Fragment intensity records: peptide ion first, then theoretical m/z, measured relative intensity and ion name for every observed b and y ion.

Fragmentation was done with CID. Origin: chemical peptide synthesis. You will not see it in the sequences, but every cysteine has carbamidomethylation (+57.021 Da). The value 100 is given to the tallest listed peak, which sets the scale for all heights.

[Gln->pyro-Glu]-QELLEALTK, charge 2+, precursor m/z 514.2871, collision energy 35
147.113 [1.0] [y_1] 241.082 [2.0] [b_2]
248.160 [11.0] [y_2] 354.166 [16.0] [b_3]
361.245 [12.0] [y_3] 394.250 [12.0] [y_7(2+)]
432.282 [66.0] [y_4] 467.250 [71.0] [b_4]
561.324 [100.0] [y_5] 596.293 [39.0] [b_5]
667.330 [12.0] [b_6] 674.408 [15.0] [y_6]
780.414 [18.0] [b_7] 787.492 [4.0] [y_7]
881.461 [9.0] [b_8]

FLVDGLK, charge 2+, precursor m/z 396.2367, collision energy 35
261.160 [35.0] [b_2] 317.218 [3.0] [y_3]
360.228 [2.0] [b_3] 432.245 [7.0] [y_4]
475.255 [2.0] [b_4] 531.314 [100.0] [y_5]
532.277 [15.0] [b_5] 644.398 [7.0] [y_6]
645.361 [2.0] [b_6]

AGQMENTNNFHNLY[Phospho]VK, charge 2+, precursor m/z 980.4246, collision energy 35
388.165 [9.0] [b_4] 489.211 [80.0] [y_3]
517.208 [8.0] [b_5] 557.758 [2.0] [y_8(2+)]
602.295 [35.0] [y_4] 614.779 [6.0] [y_9(2+)]
631.250 [14.0] [b_6] 665.303 [9.0] [y_10(2+)]
679.781 [7.0] [b_12(2+)] 716.338 [100.0] [y_5]
722.324 [20.0] [y_11(2+)] 732.298 [11.0] [b_7]
736.323 [24.0] [b_13(2+)] 786.846 [15.0] [y_12(2+)]
846.341 [8.0] [b_8] 852.366 [85.0] [y_13(2+)]
853.397 [93.0] [y_6] 857.838 [50.0] [b_14(2+)]
907.372 [66.0] [b_15(2+)] 916.395 [76.0] [y_14(2+)]
944.906 [43.0] [y_15(2+)] 960.384 [20.0] [b_9]
1000.465 [51.0] [y_7] 1107.452 [36.0] [b_10]
1114.508 [40.0] [y_8] 1228.551 [43.0] [y_9]
1244.511 [86.0] [b_11] 1329.599 [62.0] [y_10]
1358.554 [55.0] [b_12] 1443.642 [58.0] [y_11]
1471.638 [91.0] [b_13] 1572.684 [11.0] [y_12]
1703.725 [5.0] [y_13] 1714.668 [41.0] [b_14]
1813.736 [11.0] [b_15]

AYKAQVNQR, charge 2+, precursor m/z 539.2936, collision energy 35
175.119 [9.4] [y_1] 235.108 [1.9] [b_2]
303.178 [13.2] [y_2] 363.203 [1.9] [b_3]
417.220 [18.9] [y_3] 422.243 [90.6] [y_7(2+)]
434.240 [22.6] [b_4] 452.238 [7.6] [b_8(2+)]
503.775 [15.1] [y_8(2+)] 516.289 [100.0] [y_4]
562.298 [9.4] [b_5] 644.347 [41.5] [y_5]
661.367 [5.7] [b_6] 715.385 [62.3] [y_6]
843.480 [13.2] [y_7] 903.468 [3.8] [b_8]

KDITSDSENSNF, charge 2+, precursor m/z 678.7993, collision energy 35
244.129 [5.5] [b_2] 280.129 [12.3] [y_2]
330.664 [2.7] [b_6(2+)] 357.213 [23.3] [b_3]
367.161 [8.2] [y_3] 374.180 [4.1] [b_7(2+)]
458.261 [32.9] [b_4] 481.204 [12.3] [y_4]
495.722 [12.3] [b_9(2+)] 539.238 [23.3] [b_10(2+)]
545.293 [21.9] [b_5] 596.260 [100.0] [b_11(2+)]
610.247 [9.6] [y_5] 660.320 [64.4] [b_6]
697.279 [15.1] [y_6] 747.352 [16.4] [b_7]
812.306 [13.7] [y_7] 876.395 [43.8] [b_8]
899.338 [30.1] [y_8] 990.437 [37.0] [b_9]
1000.385 [28.8] [y_9] 1077.469 [37.0] [b_10]
1113.469 [2.7] [y_10] 1191.512 [16.4] [b_11]

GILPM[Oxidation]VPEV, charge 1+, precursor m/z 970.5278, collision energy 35
344.182 [19.0] [y_3] 443.250 [4.0] [y_4]
528.285 [1.0] [b_5] 627.353 [85.0] [b_6]
687.338 [100.0] [y_6] 724.406 [3.0] [b_7]
800.422 [22.0] [y_7] 853.449 [14.0] [b_8]

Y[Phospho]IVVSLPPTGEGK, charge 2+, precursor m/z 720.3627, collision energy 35
357.121 [7.0] [b_2] 390.198 [1.0] [y_4]
456.189 [20.0] [b_3] 542.306 [1.0] [y_11(2+)]
555.258 [20.0] [b_4] 588.299 [2.0] [y_6]
642.290 [7.0] [b_5] 685.352 [100.0] [y_7]
755.374 [32.0] [b_6] 798.436 [15.0] [y_8]
852.427 [1.0] [b_7] 885.468 [42.0] [y_9]
984.536 [20.0] [y_10] 1083.604 [7.0] [y_11]
1236.591 [2.0] [b_11]

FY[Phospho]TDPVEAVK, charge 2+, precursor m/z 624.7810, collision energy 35
246.181 [3.0] [y_2] 317.218 [10.0] [y_3]
391.105 [58.0] [b_2] 429.732 [4.0] [y_8(2+)]
446.261 [11.0] [y_4] 492.153 [16.0] [b_3]
545.329 [3.0] [y_5] 607.180 [57.0] [b_4]
642.382 [79.0] [y_6] 704.233 [2.0] [b_5]
757.409 [25.0] [y_7] 803.301 [7.0] [b_6]
858.457 [100.0] [y_8] 932.344 [8.0] [b_7]
1003.381 [9.0] [b_8] 1101.486 [11.0] [y_9]
1102.449 [16.0] [b_9]

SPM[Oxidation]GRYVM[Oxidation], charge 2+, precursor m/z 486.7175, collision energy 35
166.053 [26.4] [y_1] 185.092 [8.3] [b_2]
265.122 [8.3] [y_2] 354.660 [1.4] [b_6(2+)]
389.149 [1.4] [b_4] 394.675 [66.7] [y_6(2+)]
404.195 [19.4] [b_7(2+)] 428.185 [15.3] [y_3]
443.202 [100.0] [y_7(2+)] 545.250 [8.3] [b_5]
584.286 [2.8] [y_4] 641.308 [51.4] [y_5]
708.313 [11.1] [b_6] 788.343 [31.9] [y_6]
807.382 [56.9] [b_7]

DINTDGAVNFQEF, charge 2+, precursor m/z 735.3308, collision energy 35
295.129 [9.1] [y_2] 343.161 [6.1] [b_3]
423.187 [12.1] [y_3] 444.209 [12.1] [b_4]
559.236 [18.2] [b_5] 570.256 [78.8] [y_4]
616.257 [15.1] [b_6] 684.299 [100.0] [y_5]
687.294 [36.4] [b_7] 783.367 [39.4] [y_6]
786.363 [78.8] [b_8] 854.404 [6.1] [y_7]
900.406 [24.2] [b_9] 911.426 [15.1] [y_8]
1026.453 [15.1] [y_9] 1047.474 [12.1] [b_10]
1127.500 [6.1] [y_10] 1175.533 [24.2] [b_11]
1304.575 [18.2] [b_12]